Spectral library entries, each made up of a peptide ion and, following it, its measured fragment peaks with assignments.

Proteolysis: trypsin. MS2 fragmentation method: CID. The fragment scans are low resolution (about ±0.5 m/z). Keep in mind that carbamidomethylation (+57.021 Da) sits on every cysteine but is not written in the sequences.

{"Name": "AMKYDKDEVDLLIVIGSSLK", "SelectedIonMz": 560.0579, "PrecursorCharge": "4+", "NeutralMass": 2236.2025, "msms": [[817.65, 100, "b14^2"], [491.30, 93, "y5"], [545.51, 89, "b14^3"], [768.10, 74, "b13^2"], [583.57, 58], [711.50, 43, "b12^2"], [818.56, 42], [582.94, 37], [604.34, 36, "y6"], [768.97, 35], [512.51, 27, "b13^3"], [492.27, 23, "y5 13C"], [352.36, 21, "y7^2"], [703.48, 18, "y7"], [712.40, 18], [602.20, 17, "b16^3"], [551.08, 13], [302.77, 13, "y6^2"], [605.37, 13, "y6 13C"], [546.37, 13], [542.33, 12], [408.96, 10, "y8^2"], [434.27, 8, "y4"], [704.47, 7, "y7 13C"], [551.93, 7], [654.52, 6], [543.43, 5], [655.42, 5], [816.56, 5, "y8"], [819.36, 5], [603.07, 4], [631.35, 4], [493.29, 4], [552.75, 4], [610.26, 3], [705.52, 3], [548.48, 3], [474.69, 3], [770.00, 3], [185.16, 3, "b2-18"], [347.26, 3, "y3"], [213.14, 3], [582.33, 3], [606.41, 2], [691.69, 2], [643.35, 2], [526.29, 2], [572.48, 2], [473.30, 2, "y5-18"], [513.28, 2], [754.02, 2], [490.46, 2], [435.13, 2, "y4 13C"], [549.62, 2], [508.56, 2], [713.53, 2], [634.89, 2], [761.07, 2], [663.98, 2], [681.49, 2], [547.46, 2], [707.81, 1], [580.67, 1], [303.69, 1], [534.13, 1], [706.44, 1], [554.04, 1], [550.27, 1], [536.74, 1], [502.75, 1], [627.76, 1], [694.63, 1], [521.40, 1], [667.34, 1], [663.36, 1], [647.44, 1], [697.21, 1], [701.36, 1], [539.85, 1], [981.35, 1], [293.86, 1], [688.92, 1], [782.30, 1], [260.20, 1], [573.91, 1], [721.79, 1], [645.94, 1], [530.62, 1], [525.62, 1], [682.26, 1], [902.52, 1]]}
ID confidence: secure, 99%